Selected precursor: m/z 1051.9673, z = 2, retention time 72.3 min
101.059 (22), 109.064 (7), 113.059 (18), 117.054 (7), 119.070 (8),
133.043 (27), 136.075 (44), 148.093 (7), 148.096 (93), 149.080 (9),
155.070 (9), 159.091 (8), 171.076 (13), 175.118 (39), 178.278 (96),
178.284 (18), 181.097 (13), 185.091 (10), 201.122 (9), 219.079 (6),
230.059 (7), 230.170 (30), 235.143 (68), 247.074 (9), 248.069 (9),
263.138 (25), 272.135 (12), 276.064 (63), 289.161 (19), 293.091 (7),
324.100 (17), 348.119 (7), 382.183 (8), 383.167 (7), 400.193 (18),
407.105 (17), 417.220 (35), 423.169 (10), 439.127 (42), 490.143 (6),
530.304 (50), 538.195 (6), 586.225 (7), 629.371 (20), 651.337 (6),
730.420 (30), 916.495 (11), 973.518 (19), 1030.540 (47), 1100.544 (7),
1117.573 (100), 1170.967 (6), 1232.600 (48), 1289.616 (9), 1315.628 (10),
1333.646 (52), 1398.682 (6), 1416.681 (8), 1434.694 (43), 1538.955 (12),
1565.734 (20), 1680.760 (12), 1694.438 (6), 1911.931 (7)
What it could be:
1) VYC(cam)DMTTDSGGWTVIQNR - very high
Formula: C88H135N25O31S2
Bond coverage: 16 of 17
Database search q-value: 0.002
Fragment ions: 133.04 = imm C(cam); 136.08 = imm Y; 159.09 = imm W; 175.12 = y1; 201.12 = TV internal; 219.08 = DM-CO internal; 235.14 = a2; 247.07 = DM internal; 248.07 = C(cam)D-CO internal; 263.14 = b2; 272.14 = y2-NH3; 276.06 = C(cam)D internal; 289.16 = y2; 324.10 = YC(cam) internal; 348.12 = DMT internal; 400.19 = y3-NH3; 407.11 = C(cam)DM internal; 417.22 = y3; 423.17 = b3; 439.13 = YC(cam)D internal; 530.30 = y4; 538.20 = b4; 629.37 = y5; 730.42 = y6; 916.50 = y7; 973.52 = y8; 1030.54 = y9; 1100.54 = y10-NH3; 1117.57 = y10; 1232.60 = y11; 1315.63 = y12-H2O; 1333.65 = y12; 1416.68 = y13-H2O; 1434.69 = y13; 1565.73 = y14; 1680.76 = y15

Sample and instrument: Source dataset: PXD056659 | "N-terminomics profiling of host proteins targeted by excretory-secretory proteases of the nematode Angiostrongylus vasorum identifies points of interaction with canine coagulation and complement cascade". Organisms in this study: Canis lupus familiaris and Angiostrongylus vasorum. The sample: material: plasma (citrate); health: healthy; tmt channels: Angiostrongylus vasorum ESP-treated and PBS control, 5 dogs each; extract: post-polymer N-terminal peptides (TAILS). The protease here was trypsin. Precursors were fragmented using HCD; instrument: Orbitrap Fusion Lumos.